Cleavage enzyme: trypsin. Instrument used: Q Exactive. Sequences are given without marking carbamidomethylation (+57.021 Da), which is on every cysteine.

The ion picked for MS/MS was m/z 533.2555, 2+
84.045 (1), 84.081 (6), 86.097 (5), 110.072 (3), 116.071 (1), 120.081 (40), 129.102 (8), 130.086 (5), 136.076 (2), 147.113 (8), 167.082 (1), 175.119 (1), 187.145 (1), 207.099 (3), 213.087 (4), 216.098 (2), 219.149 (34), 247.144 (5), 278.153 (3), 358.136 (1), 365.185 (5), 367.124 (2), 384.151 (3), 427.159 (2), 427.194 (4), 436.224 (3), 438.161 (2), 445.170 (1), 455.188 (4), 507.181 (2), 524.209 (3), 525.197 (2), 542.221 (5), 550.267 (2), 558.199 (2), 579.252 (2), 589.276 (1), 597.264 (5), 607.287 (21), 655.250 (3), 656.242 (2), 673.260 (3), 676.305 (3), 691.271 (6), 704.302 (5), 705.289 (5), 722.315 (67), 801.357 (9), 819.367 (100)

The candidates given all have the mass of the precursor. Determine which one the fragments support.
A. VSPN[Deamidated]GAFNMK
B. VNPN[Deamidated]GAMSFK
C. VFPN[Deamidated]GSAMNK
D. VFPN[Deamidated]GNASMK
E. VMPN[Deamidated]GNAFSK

D, that is, VFPN[Deamidated]GNASMK. Number of matched b and y ions: 2 for A, 1 for B, 6 for C, 9 for D and 1 for E.

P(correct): 0.99
Marked peaks: 84.081 -> immonium K-NH3, 120.081 -> immonium F, 129.102 -> y1-H2O, 130.086 -> y1-NH3, 147.113 -> y1, 213.087 -> int PN[Deamidated], 219.149 -> a2, 247.144 -> b2, 278.153 -> y2, 358.136 -> int N[Deamidated]GNA, 365.185 -> y3, 384.151 -> int PN[Deamidated]GN, 436.224 -> y4, 455.188 -> int PN[Deamidated]GNA, 542.221 -> int PN[Deamidated]GNAS, 550.267 -> y5, 589.276 -> y6-H2O, 607.287 -> y6, 704.302 -> y7-H2O, 705.289 -> y7-NH3, 722.315 -> y7, 801.357 -> y8-H2O, 819.367 -> y8